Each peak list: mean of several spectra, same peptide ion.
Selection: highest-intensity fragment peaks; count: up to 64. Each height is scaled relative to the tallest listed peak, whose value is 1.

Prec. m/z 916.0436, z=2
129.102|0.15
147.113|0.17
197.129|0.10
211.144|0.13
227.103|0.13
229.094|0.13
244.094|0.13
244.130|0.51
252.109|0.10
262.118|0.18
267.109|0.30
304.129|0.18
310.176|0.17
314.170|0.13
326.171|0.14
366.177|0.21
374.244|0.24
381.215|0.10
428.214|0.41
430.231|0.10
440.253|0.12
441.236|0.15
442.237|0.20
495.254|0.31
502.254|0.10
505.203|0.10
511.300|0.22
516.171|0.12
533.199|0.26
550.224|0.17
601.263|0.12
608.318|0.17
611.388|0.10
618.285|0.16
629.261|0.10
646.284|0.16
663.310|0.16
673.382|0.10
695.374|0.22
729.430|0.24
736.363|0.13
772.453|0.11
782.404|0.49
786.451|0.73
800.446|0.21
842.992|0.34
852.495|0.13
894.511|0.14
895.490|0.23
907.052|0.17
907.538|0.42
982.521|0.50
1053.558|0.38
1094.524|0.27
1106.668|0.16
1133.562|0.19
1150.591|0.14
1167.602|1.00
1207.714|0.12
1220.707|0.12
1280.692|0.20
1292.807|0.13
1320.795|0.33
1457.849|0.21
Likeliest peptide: IRDIIGPELVTLHNLK (99%)
Mods: none | Share of listed intensity explained: 30% | Protein: Flavodoxin 2 (fldB, P0ABY4) | Location: 21-36
Explained peaks: 786.451: b_14(2+), 907.538: prec-NH3(2+), 842.992: b_15(2+), 1320.795: b_12, 729.430: b_13(2+), 374.244: y_3, 511.300: y_4, 1457.849: b_13, 907.052: prec-H2O(2+), 147.113: y_1, 1106.668: b_10, 129.102: y_1-H2O, 894.511: b_8, 1292.807: a_12, 1220.707: y_11, 1207.714: b_11, 772.453: y_14-H2O(2+), 611.388: b_5

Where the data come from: Sample organism: Escherichia coli. The fragments were produced by HCD.